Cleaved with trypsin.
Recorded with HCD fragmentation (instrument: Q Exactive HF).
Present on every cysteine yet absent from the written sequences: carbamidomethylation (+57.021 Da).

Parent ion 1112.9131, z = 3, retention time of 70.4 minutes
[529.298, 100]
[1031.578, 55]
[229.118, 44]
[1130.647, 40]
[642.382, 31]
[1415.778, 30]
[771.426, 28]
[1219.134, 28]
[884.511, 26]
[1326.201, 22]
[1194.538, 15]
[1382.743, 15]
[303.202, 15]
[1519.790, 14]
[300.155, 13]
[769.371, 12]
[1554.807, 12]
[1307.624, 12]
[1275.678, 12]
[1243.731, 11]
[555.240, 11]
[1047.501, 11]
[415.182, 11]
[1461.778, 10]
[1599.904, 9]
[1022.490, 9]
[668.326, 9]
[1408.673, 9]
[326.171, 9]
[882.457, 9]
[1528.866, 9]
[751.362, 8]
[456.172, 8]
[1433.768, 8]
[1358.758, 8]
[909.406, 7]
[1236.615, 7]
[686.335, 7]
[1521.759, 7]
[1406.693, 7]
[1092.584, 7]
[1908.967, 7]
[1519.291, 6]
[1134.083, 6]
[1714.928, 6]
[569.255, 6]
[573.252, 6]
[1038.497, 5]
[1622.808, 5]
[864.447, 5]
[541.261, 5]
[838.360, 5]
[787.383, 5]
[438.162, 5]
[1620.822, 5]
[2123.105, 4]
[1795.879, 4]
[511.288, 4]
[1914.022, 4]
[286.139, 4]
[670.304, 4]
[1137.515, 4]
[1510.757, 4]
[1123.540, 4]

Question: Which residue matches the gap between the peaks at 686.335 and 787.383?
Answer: Delta = 101.048; match: threonine (T) (residue mass 101.048).

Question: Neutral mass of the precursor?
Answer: 3335.717 Da, where the mass equals 3 times (m/z − 1.00728).

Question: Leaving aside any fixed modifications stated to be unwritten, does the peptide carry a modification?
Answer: No modifications to list.

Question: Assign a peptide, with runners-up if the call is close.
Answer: VEADGTLTIGITDHAQDALGDIVFLELPEVGK (secure)

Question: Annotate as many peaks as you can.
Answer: 303.202 y(3); 529.298 y(5); 642.382 y(6); 771.426 y(7); 884.511 y(8); 1031.578 y(9); 1130.647 y(10); 1243.731 y(11); 1358.758 y(12); 1415.778 y(13); 1528.866 y(14); 1599.904 y(15); 1714.928 y(16); 1914.022 y(18); 1134.083 y(21)^2; 1219.134 y(23)^2; 1275.678 y(24)^2; 1326.201 y(25)^2; 1382.743 y(26)^2; 1461.778 y(28)^2; 1519.291 y(29)^2; 1554.807 y(30)^2; 229.118 b(2); 300.155 b(3); 415.182 b(4); 573.252 b(6); 686.335 b(7); 787.383 b(8); 1622.808 b(16); 1047.501 b(21)^2; 511.288 y(5)-H2O; 555.240 b(6)-H2O; 668.326 b(7)-H2O; 769.371 b(8)-H2O; 882.457 b(9)-H2O; 1038.497 b(21)-H2O^2; 286.139 internal LGD; 326.171 internal PEV; 1519.790 y(29)^2 isotope

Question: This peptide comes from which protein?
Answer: Glycine cleavage system H protein (gcvH, Q0K5P4), residues 18 to 49.